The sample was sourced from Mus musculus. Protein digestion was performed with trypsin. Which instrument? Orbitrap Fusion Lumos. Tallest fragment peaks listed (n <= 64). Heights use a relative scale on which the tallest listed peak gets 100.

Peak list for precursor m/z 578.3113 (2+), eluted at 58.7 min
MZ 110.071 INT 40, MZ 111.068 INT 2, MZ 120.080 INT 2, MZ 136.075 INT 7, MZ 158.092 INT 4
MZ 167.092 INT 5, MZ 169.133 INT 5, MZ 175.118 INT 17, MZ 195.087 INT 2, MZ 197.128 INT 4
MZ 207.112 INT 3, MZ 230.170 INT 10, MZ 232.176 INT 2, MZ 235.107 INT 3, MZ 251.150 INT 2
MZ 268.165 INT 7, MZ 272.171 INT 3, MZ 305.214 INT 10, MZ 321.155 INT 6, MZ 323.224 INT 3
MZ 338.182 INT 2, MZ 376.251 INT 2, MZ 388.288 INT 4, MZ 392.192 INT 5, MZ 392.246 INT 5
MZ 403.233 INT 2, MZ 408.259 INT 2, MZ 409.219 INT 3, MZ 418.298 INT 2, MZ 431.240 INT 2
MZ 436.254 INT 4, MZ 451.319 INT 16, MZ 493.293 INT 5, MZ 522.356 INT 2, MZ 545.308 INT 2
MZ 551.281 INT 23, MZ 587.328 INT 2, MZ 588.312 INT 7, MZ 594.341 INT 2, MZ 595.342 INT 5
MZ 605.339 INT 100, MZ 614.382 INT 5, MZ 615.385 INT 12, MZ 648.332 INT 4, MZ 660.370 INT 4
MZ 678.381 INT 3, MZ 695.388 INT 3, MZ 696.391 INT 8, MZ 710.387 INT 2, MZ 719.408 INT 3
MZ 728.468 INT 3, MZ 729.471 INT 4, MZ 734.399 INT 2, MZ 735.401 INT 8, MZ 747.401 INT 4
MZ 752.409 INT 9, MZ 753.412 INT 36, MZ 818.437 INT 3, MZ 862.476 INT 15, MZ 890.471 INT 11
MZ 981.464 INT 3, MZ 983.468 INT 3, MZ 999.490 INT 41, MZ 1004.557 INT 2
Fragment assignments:
- y1 +R, 175.12
- y2 +Y, 338.18
- y3 +A, 409.22
- y5 +PV, 605.34
- b1 +(+304.21)-M, 436.25
- b2 +D, 551.28
- b3 +P, 648.33
- b4 +V, 747.40
- b5 +A, 818.44
- y1-NH3, 158.09
- y2-NH3, 321.16
- y3-NH3, 392.19
- y5-NH3, 588.31
- a1, 408.26
- a4, 719.41
- PVA internal, 268.17
- immonium Y, 136.08
- cleaved tag, 305.21
Call: (+304.21)-MDPVAYR
Confidence: high, 99%
Not ruled out: n/a
Formula: C45[13C]7H83N11[15N]2O14S | Precursor error: +0.2 ppm | Cleavages seen: 6 of 6 | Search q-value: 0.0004 | Precursor neutral mass: 1154.608 Da